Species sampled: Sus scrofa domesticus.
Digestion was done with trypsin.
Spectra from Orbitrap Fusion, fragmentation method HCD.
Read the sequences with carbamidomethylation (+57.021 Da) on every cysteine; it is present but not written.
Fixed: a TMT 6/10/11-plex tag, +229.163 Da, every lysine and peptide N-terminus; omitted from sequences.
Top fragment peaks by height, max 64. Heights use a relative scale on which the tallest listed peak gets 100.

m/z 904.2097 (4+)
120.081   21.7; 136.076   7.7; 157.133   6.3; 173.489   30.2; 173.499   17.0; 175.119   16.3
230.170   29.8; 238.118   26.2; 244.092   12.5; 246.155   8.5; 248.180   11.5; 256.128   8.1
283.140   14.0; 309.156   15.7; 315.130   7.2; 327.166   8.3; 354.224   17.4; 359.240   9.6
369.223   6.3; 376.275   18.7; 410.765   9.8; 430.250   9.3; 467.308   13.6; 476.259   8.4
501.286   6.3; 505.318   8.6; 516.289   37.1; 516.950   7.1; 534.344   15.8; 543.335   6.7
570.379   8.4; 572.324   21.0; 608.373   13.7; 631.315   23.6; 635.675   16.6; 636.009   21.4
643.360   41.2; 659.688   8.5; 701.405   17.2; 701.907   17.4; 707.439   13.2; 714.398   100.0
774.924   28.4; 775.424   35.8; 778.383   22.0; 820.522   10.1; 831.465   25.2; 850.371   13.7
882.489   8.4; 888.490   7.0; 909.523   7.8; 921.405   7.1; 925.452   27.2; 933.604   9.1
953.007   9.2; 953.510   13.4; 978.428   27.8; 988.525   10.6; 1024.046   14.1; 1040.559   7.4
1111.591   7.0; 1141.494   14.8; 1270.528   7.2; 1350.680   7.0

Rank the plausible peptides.
#1 VLGAHIIGPGAGEM(+15.99)INEAALALEYGASCEDIAR (99%)

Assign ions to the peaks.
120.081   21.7 ?; 136.076   7.7 Imm-Y; 157.133   6.3 ?; 173.489   30.2 ?; 173.499   17.0 ?; 175.119   16.3 y1
230.170   29.8 intact tag; 238.118   26.2 ?; 244.092   12.5 ?; 246.155   8.5 y2; 248.180   11.5 ?; 256.128   8.1 ?
283.140   14.0 internal GPGA; 309.156   15.7 ?; 315.130   7.2 internal NEA; 327.166   8.3 ?; 354.224   17.4 b5 2+; 359.240   9.6 y3
369.223   6.3 ?; 376.275   18.7 ?; 410.765   9.8 b6 2+; 430.250   9.3 ?; 467.308   13.6 b7 2+; 476.259   8.4 ?
501.286   6.3 ?; 505.318   8.6 ?; 516.289   37.1 ?; 516.950   7.1 ?; 534.344   15.8 ?; 543.335   6.7 ?
570.379   8.4 b4; 572.324   21.0 ?; 608.373   13.7 b11 2+; 631.315   23.6 ?; 635.675   16.6 ?; 636.009   21.4 ?
643.360   41.2 ?; 659.688   8.5 ?; 701.405   17.2 b13 2+; 701.907   17.4 b13 2+ iso1; 707.439   13.2 b5; 714.398   100.0 ?
774.924   28.4 b14 2+; 775.424   35.8 b14 2+ iso1; 778.383   22.0 ?; 820.522   10.1 b6; 831.465   25.2 b15 2+; 850.371   13.7 y7
882.489   8.4 ?; 888.490   7.0 b16 2+; 909.523   7.8 ?; 921.405   7.1 y8; 925.452   27.2 ?; 933.604   9.1 b7
953.007   9.2 b17 2+; 953.510   13.4 b17 2+ iso1; 978.428   27.8 y9; 988.525   10.6 b18 2+; 1024.046   14.1 b19 2+; 1040.559   7.4 ?
1111.591   7.0 ?; 1141.494   14.8 y10; 1270.528   7.2 y11; 1350.680   7.0 ?

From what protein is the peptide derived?
Dihydrolipoyl dehydrogenase, mitochondrial (DLD, P09623), residues 450 to 482 (other genes whose proteins hold it: 3).

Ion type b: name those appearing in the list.
b4, b5, b6, b7, b11, b13, b14, b15, b16, b17, b18 and b19.